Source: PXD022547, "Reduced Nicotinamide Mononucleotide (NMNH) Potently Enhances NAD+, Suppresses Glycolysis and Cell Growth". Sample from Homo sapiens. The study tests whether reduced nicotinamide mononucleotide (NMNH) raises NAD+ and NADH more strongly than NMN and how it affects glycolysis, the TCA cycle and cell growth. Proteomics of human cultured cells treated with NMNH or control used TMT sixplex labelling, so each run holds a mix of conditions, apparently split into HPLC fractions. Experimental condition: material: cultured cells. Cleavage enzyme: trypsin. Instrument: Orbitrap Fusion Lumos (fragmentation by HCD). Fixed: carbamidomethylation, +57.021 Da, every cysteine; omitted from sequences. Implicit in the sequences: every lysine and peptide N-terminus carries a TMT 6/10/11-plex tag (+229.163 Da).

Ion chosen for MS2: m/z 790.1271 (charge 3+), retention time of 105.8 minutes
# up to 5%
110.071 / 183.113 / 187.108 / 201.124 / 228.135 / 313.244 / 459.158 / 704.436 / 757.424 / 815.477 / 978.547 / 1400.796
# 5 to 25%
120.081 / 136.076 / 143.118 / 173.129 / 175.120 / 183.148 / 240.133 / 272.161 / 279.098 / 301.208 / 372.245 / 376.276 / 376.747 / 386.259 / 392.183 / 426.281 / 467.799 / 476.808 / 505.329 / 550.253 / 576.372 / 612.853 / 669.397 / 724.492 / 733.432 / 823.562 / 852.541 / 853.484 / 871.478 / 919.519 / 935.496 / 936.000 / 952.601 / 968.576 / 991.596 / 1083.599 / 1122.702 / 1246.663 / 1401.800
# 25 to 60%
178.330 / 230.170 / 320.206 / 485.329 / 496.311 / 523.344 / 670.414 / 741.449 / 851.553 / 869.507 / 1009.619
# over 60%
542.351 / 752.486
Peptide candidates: {"AALGPLVTGLYDVQAFKF": "confident, 99%"}
Error: -0.6 ppm
Intensity explained: 69%
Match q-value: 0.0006
Protein match: Uridine 5'-monophosphate synthase (UMPS, P11172)
Position in protein: 6-23
Organism: Homo sapiens
Cleavage: one end was not made by the enzyme
Peak assignments: imm F = 120.081, imm Y = 136.076, VT-28 internal = 173.129, VT-18 internal = 183.113, VT internal = 201.124, VQ internal = 228.135, cleaved tag = 230.170, TGL internal = 272.161, YD internal = 279.098, b1 = 301.208, b2 = 372.245, LYD internal = 392.183, b3 = 485.329, y2-18 = 505.329, y2 = 523.344, b4 = 542.351, AFK internal = 576.372, y3 = 670.414, a6 = 724.492, y4 = 741.449, b6 = 752.486, a7 = 823.562, b7 = 851.553, y5 = 869.507, b8 = 952.601, y6 = 968.576, b9 = 1009.619, y7 = 1083.599, b10 = 1122.702, y8 = 1246.663, b12 = 1400.796, b12 M+1 = 1401.800